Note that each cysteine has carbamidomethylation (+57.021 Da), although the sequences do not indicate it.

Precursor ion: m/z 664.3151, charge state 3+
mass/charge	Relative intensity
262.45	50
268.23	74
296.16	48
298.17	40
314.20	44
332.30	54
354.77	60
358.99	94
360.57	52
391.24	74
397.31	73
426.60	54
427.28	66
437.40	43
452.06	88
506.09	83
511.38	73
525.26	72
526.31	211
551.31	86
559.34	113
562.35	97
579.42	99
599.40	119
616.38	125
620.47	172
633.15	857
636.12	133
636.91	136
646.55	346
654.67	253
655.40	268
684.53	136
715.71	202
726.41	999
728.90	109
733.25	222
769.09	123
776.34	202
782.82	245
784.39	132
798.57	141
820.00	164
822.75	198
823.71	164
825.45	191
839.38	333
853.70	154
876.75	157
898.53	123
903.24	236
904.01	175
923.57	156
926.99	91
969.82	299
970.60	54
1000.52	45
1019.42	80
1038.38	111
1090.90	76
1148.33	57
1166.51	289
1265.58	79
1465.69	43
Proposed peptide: PTEDTTMFDQVAEVIER[Label:13C(6)15N(4)]
Probability: 0.99
Mods: a heavy SILAC label on R17
Calculated monoisotopic mass: 1989.9229 Da
Explained intensity: 44%
Bonds covered: 8 of 16
Source protein: Uncharacterized protein (NWMN_0807, A0A0H3K7R0)
Location: 2-18
Taxon: Staphylococcus aureus
Order not fixed by the main ion series: P1-M7, F8-D9, E16-R17
Fragment assignments: y(2) at 314.20; y(3) at 427.28; y(4) at 526.31; y(5) at 655.40; y(6) at 726.41; y(7) at 825.45; b(7) at 776.34; b(9) at 1038.38; b(10) at 1166.51; b(11) at 1265.58; b(11)^2 at 633.15; b(13) at 1465.69; b(13)^2 at 733.25; b(14)^2 at 782.82; b(15)^2 at 839.38; y(2)-H2O at 296.16; y(10)-H2O^2 at 599.40

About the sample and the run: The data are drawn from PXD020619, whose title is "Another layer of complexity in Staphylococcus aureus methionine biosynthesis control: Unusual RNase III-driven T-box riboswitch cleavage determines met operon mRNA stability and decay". Origin (species): Staphylococcus aureus subsp. aureus str. Newman. Recorded for this sample: strain: Newman; material: cells; medium: chemically defined medium without methionine; treatment: methionine addition after methionine deprivation; dose: 10 mM methionine. Protease: trypsin. Fragment masses are of low resolution, good to about 0.5 m/z.